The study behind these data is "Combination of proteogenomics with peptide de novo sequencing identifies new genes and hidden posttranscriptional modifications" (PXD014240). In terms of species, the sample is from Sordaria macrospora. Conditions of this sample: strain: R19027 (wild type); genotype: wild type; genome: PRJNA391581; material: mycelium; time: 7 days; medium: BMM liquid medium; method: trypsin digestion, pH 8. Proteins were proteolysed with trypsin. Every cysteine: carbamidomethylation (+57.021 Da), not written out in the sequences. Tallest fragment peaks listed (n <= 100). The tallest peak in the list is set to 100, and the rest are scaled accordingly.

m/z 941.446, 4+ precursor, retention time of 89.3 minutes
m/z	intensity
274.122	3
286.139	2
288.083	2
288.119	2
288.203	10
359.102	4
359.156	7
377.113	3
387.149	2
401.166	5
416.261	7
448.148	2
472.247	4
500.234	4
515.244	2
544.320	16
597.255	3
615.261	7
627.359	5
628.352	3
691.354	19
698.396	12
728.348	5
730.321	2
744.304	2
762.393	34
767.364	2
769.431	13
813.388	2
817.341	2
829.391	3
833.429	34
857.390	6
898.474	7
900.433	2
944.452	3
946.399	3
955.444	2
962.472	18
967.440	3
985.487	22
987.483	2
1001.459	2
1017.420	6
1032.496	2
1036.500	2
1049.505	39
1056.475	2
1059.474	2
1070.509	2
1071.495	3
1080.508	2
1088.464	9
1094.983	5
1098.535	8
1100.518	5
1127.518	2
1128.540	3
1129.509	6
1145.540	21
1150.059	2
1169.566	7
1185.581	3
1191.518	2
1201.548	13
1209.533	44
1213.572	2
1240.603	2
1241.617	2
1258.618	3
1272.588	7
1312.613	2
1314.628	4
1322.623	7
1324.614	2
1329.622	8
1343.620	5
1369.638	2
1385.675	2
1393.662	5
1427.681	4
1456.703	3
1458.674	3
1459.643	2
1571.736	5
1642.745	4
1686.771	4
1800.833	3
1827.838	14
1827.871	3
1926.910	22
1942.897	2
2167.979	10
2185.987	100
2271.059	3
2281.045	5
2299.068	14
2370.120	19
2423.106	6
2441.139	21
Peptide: LGDDVDLEQIAAETHGYVGSDIAALCSEAAM[Oxidation]QQIR, almost certain, 99%
Formula: C157H252N44O59S2
Theoretical neutral mass: 3761.7513 Da
Matched intensity: 75%
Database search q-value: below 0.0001
Protein match: CDC48 protein (SMACR_00109, A0A8S8ZNS3)
Protein positions: 410-444
Observed mass: 3761.755 Da
Residues the ladder does not order: L1-D3, Q9-I10, T14-Y17, G19-D21, I34-R35
Ion assignments: 288.203 = y2, 416.261 = y3, 544.320 = y4, 691.354 = y5, 762.393 = y6, 833.429 = y7, 962.472 = y8, 1049.505 = y9, 1209.533 = y10, 1322.623 = y11, 1393.662 = y12, 286.139 = b3, 401.166 = b4, 500.234 = b5, 615.261 = b6, 728.348 = b7, 857.390 = b8, 1098.535 = b10, 1169.566 = b11, 1240.603 = b12, 1369.638 = b13, 1827.838 = b17, 1926.910 = b18, 2185.987 = b21, 2299.068 = b22, 2370.120 = b23, 2441.139 = b24, 627.359 = y5-CH4SO, 698.396 = y6-CH4SO, 769.431 = y7-CH4SO, 898.474 = y8-CH4SO, 1145.540 = y10-CH4SO, 1191.518 = y10-H2O, 1258.618 = y11-CH4SO, 1324.614 = y25-NH3^2+, 597.255 = b6-H2O, 967.440 = b9-H2O, 955.444 = b18-NH3^2+, 2167.979 = b21-H2O, 2281.045 = b22-H2O, 829.391 = a8, 274.122 = int LC, 288.083 = int GDD, 288.119 = int SEA, 359.102 = int CSE-H2O, 359.156 = int VGSD, 377.113 = int CSE, 387.149 = int GDDV, 448.148 = int CSEA